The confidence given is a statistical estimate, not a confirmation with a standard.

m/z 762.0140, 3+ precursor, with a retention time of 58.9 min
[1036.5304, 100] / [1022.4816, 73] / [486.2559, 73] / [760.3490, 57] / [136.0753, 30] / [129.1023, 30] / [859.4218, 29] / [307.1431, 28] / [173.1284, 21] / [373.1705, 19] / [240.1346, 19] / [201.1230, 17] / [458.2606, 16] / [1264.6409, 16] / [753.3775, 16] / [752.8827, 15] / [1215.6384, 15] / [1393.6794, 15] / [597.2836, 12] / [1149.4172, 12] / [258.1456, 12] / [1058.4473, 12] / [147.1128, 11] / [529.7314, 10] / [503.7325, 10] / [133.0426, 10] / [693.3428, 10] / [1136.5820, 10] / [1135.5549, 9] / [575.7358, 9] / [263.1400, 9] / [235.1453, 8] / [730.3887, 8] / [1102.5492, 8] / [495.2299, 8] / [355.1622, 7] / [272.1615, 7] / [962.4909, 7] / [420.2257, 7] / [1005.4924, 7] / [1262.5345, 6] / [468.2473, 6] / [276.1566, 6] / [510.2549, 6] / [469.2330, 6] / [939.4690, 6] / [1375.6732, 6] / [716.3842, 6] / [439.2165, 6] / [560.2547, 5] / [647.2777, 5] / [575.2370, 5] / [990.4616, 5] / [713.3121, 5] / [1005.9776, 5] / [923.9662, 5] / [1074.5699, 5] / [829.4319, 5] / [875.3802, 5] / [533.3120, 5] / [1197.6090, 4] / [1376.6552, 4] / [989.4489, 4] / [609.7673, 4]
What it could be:
  SIAC(cam)QSLDNC(cam)IYVYSAYEK	confident
Theoretical neutral mass: 2283.0188 Da
Error: +0.6 ppm
Share of listed intensity explained: 40%
Bond coverage: 15 of 18
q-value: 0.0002
Protein: Pre-mRNA-processing factor 17 (prp17, O43071)
Location: 453-471
Protein's organism: Schizosaccharomyces pombe
Precursor neutral mass: 2283.020 Da
Fragment assignments: y1 at 147.11 | y2 at 276.16 | y3 at 439.22 | y4 at 510.25 | y5 at 597.28 | y6 at 760.35 | y7 at 859.42 | y8 at 1022.48 | y9 at 1135.55 | b2 at 201.12 | b3 at 272.16 | b5 at 560.25 | b6 at 647.28 | b8 at 875.38 | b9 at 989.45 | b11 at 1262.53 | y1-18 at 129.10 | y2-18 at 258.15 | a2 at 173.13 | immonium C(cam) at 133.04 | immonium Y at 136.08

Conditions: The sample was sourced from Schizosaccharomyces pombe. The sample: strain: h- cwf28-TAP::KanMX4; genotype: Cwf28 C-terminally TAP-tagged; material: tandem affinity purification eluate from cells; treatment: bait: Cwf28-TAP; medium: YE + 5S, 32 °C; extract: tandem affinity purification, tryptic digest. enzyme=trypsin. The fragmentation method was HCD, and the measurements were made on LTQ Orbitrap Elite.